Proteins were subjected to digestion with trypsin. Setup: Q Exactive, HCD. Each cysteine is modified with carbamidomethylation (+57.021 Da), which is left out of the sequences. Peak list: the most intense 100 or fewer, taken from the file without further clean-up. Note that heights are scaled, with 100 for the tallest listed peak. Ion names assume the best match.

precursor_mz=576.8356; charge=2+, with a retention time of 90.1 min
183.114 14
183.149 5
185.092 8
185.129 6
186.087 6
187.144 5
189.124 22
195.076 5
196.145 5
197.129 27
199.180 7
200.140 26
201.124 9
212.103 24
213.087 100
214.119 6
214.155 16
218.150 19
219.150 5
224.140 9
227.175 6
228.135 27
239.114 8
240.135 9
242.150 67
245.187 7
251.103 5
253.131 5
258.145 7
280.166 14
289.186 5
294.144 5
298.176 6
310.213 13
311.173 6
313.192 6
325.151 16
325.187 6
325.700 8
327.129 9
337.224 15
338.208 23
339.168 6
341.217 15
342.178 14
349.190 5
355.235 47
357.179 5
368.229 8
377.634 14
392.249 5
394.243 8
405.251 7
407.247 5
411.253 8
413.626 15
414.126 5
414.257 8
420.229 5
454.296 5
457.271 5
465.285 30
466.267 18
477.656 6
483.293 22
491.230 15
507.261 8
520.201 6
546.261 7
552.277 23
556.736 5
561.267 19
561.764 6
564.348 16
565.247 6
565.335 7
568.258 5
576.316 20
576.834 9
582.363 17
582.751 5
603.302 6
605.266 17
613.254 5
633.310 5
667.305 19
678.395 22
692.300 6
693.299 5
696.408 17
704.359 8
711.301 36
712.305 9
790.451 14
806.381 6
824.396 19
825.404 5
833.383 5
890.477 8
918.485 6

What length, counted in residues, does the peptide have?
Residues: 10.

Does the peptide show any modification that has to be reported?
Negative.

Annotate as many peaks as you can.
y2 +IL 245.19
y4 +PD 457.27
b2 +QL 242.15
b3 +I 355.24
b4 +Q 483.29
b5 +V 582.36
b6 +N 696.41
y2-H2O 227.18
b2-H2O 224.14
b3-H2O 337.22
b3-NH3 338.21
b4-H2O 465.29
b4-NH3 466.27
b5-H2O 564.35
b5-NH3 565.34
b6-H2O 678.40
b8-H2O 890.48
a2 214.16
parent^2 576.83
int VNP 311.17
int NPD 327.13
int IQV 341.22
int QVN 342.18

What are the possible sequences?
1. QLIQVNPDIL (0.99)